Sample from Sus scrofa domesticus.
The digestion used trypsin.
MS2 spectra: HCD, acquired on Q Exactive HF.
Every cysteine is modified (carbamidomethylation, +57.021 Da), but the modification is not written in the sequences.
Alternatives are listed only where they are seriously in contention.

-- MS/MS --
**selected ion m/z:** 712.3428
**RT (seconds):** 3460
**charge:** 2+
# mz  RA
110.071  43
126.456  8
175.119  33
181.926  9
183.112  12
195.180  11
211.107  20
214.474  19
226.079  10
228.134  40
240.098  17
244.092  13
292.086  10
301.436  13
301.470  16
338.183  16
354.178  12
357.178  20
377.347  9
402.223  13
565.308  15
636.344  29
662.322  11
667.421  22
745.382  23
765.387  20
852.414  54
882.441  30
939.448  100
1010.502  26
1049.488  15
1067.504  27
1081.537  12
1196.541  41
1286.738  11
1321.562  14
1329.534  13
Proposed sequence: LNEQSSEANLYR
P(correct): 99%
Not ruled out: none
Mods: none | Elemental formula: C59H94N18O23 | Precursor mass error: -2.0 ppm | Matched intensity: 56% | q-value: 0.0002 | Observed mass: 1422.671 Da
Assignments:
* 175.119 = y(1)+
* 211.107 = b(2)-NH3+
* 226.079 = internal NE-H2O
* 228.134 = b(2)+
* 244.092 = internal NE
* 338.183 = y(2)+
* 357.178 = b(3)+
* 565.308 = y(4)+
* 636.344 = y(5)+
* 765.387 = y(6)+
* 852.414 = y(7)+
* 939.448 = y(8)+
* 1049.488 = y(9)-H2O+
* 1067.504 = y(9)+
* 1196.541 = y(10)+